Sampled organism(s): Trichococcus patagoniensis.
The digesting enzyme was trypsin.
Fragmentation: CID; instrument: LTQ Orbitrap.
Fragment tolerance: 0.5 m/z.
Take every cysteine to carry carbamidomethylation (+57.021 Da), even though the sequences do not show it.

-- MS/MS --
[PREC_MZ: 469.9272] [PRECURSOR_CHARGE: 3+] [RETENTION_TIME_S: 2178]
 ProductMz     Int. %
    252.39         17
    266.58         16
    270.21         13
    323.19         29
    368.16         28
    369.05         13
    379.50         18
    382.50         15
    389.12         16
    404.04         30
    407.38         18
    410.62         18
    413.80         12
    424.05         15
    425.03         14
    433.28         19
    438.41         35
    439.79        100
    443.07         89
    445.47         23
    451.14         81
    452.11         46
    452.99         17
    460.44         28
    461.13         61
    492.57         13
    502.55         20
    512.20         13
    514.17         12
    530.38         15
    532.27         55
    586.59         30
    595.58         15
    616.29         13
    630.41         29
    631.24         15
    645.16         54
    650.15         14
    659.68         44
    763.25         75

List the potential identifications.
DKGYWIIQSVKA (very high)

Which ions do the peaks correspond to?
y4 at 404.04, y5 at 532.27, y5^2 at 266.58, y6 at 645.16, y6^2 at 323.19, y7^2 at 379.50, b5 at 650.15, b6 at 763.25, b7^2 at 438.41, b8^2 at 502.55, b10^2 at 595.58, b11^2 at 659.68, y5-H2O at 514.17

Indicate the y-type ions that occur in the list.
y4, y5, y6 and y7.